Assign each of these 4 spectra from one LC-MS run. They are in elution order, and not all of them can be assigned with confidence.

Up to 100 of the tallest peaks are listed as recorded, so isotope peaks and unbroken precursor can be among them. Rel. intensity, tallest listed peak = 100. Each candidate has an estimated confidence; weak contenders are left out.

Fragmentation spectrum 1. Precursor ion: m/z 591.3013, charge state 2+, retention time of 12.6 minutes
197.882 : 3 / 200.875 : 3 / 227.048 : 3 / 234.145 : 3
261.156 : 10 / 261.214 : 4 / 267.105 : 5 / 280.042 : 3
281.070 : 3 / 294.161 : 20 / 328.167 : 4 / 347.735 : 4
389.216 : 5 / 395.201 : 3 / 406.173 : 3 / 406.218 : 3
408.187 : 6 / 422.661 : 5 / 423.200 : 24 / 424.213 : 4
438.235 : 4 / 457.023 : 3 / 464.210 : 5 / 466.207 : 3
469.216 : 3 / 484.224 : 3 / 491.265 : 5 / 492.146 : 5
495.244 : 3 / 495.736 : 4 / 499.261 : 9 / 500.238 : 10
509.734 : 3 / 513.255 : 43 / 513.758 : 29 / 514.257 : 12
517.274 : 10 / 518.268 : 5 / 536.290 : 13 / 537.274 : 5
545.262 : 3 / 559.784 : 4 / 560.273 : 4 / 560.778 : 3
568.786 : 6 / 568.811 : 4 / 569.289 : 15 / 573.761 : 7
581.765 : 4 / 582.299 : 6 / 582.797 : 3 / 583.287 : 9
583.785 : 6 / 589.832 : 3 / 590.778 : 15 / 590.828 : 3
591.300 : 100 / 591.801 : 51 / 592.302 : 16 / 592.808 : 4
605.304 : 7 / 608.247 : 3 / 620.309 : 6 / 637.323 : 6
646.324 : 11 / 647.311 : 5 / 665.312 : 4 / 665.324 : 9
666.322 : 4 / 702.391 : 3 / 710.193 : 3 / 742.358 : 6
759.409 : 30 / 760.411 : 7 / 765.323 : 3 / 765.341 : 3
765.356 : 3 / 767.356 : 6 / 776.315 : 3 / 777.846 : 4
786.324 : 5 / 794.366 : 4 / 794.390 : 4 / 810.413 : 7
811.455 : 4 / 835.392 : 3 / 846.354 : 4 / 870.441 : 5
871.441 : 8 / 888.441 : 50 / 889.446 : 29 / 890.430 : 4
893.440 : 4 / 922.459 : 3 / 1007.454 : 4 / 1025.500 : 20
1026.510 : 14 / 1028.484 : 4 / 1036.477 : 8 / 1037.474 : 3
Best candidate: [+57.0215]-VHELEQQNK
Confidence: 90%
Matched intensity: 64%
From protein: Neurofilament light polypeptide (NEFL, P07196)
Measured neutral mass: 1180.588 Da
Assignments: 261.156 is y(2); 389.216 is y(3); 517.274 is y(4); 646.324 is y(5); 759.409 is y(6); 888.441 is y(7); 1025.500 is y(8); 513.255 is y(8)^2; 294.161 is b(2); 423.200 is b(3); 536.290 is b(4); 665.324 is b(5); 499.261 is y(4)-H2O; 500.238 is y(4)-NH3; 870.441 is y(7)-H2O; 518.268 is b(4)-H2O; 647.311 is b(5)-H2O; 509.734 is b(8)-NH3^2; 395.201 is a(3); 582.299 is precursor-H2O^2; 591.300 is precursor^2; 513.758 is y(8)^2 iso1; 514.257 is y(8)^2 iso2; 582.797 is precursor-H2O^2 iso1; 591.801 is precursor^2 iso1; 592.302 is precursor^2 iso2; 592.808 is precursor^2 iso3; 666.322 is b(5) iso1; 760.411 is y(6) iso1; 889.446 is y(7) iso1; 1026.510 is y(8) iso1

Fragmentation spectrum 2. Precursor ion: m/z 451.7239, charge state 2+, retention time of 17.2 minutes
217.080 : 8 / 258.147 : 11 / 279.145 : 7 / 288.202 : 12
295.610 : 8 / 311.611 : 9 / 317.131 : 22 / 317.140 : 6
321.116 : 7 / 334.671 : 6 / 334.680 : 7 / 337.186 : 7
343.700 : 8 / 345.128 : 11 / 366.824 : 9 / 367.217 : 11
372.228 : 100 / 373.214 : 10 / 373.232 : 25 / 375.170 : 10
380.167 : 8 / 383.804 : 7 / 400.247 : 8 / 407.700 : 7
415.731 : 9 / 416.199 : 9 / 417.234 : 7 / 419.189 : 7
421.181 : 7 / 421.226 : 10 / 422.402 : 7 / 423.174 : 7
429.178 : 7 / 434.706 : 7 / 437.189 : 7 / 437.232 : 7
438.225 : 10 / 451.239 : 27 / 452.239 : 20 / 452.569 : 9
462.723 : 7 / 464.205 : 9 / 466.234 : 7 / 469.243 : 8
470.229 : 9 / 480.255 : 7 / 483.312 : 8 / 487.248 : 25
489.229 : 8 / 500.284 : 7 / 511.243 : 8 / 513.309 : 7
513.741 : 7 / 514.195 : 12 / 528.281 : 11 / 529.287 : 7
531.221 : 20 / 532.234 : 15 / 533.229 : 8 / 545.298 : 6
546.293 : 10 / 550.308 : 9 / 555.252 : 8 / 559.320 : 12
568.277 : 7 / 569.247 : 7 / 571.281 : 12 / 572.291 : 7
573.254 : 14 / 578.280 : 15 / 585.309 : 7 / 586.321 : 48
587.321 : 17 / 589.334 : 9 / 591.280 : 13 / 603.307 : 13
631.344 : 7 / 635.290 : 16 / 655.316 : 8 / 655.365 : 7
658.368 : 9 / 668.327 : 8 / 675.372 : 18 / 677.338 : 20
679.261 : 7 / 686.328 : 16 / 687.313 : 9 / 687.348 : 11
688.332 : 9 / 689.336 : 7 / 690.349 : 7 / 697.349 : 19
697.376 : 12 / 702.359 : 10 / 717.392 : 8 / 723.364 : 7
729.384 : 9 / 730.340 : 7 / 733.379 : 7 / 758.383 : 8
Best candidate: no confident match
Measured neutral mass: 901.433 Da

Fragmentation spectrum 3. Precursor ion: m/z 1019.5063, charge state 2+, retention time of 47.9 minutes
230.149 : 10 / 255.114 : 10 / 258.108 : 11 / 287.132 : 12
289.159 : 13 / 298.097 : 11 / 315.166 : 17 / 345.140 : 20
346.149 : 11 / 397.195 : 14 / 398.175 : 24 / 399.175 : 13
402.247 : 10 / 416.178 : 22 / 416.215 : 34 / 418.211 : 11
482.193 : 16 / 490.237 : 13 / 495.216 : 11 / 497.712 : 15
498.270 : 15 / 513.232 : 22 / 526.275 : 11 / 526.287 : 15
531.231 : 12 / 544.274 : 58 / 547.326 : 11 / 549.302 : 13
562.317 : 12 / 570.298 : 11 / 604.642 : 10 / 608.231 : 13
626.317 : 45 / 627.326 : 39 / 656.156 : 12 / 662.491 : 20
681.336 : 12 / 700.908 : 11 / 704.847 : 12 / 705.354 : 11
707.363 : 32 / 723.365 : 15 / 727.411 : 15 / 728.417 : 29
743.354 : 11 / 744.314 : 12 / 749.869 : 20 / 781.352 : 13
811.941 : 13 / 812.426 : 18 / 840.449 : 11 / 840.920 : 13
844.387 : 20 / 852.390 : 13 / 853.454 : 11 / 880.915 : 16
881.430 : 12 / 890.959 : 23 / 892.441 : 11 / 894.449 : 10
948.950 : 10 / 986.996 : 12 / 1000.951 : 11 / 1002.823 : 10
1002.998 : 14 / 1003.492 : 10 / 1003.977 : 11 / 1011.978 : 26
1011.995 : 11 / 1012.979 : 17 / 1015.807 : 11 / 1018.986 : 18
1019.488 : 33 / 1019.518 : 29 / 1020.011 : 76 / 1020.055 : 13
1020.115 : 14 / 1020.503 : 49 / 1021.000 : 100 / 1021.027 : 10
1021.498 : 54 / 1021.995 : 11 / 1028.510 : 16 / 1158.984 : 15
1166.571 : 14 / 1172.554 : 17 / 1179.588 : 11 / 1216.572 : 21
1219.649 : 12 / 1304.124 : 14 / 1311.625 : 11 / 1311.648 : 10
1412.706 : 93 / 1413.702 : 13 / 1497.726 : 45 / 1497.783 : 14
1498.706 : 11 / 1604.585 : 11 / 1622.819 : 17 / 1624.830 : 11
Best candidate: [+57.0215]-AESAPLPVSADDTPEVLNR
Confidence: 70%
Alternative assignments: anything else [30%]
Measured neutral mass: 2036.998 Da
Assignments: 289.159 is y(2); 402.247 is y(3); 727.411 is y(6); 1216.572 is y(11); 1412.706 is y(13); 1622.819 is y(15); 890.959 is y(17)^2; 258.108 is b(2); 345.140 is b(3); 416.178 is b(4); 513.232 is b(5); 626.317 is b(6); 723.365 is b(7); 1311.625 is b(13); 398.175 is b(4)-H2O; 495.216 is b(5)-H2O; 399.175 is b(4)-H2O iso1; 1413.702 is y(13) iso1

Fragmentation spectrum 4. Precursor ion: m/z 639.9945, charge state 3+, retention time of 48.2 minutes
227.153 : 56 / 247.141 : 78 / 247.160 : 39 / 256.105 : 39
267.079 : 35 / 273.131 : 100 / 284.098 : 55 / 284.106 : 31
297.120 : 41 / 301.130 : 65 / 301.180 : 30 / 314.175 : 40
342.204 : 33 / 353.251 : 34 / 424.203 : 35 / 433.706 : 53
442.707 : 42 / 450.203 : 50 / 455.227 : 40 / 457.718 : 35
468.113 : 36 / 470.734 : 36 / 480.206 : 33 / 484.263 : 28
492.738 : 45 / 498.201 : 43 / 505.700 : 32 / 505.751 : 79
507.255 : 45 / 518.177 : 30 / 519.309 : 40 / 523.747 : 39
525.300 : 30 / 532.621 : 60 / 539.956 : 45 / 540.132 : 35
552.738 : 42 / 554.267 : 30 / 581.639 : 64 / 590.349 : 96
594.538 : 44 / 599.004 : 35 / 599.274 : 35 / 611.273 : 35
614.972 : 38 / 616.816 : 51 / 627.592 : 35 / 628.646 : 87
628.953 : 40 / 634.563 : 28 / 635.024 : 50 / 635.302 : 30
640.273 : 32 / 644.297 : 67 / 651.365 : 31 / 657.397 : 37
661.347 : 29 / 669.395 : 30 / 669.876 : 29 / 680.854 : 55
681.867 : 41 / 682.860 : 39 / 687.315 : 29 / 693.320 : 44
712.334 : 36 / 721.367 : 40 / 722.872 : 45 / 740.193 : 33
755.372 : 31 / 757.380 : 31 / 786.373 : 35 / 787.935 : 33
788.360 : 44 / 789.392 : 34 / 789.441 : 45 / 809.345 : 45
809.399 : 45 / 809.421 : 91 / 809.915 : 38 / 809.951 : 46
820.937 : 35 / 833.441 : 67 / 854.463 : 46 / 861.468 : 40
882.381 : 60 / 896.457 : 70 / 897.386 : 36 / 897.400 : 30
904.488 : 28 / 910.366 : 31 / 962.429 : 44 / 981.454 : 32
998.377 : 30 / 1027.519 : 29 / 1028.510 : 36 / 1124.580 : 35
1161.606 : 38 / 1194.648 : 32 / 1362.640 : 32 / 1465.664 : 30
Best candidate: no peptide assigned
Measured neutral mass: 1916.962 Da

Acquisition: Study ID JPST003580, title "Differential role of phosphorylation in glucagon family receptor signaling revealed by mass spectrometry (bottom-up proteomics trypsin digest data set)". Organism of origin: Homo sapiens. Sample details: strain: FreeStyle 293-F; material: cells; treatment: vehicle (DMSO); time: 10 min. For digestion, trypsin was used.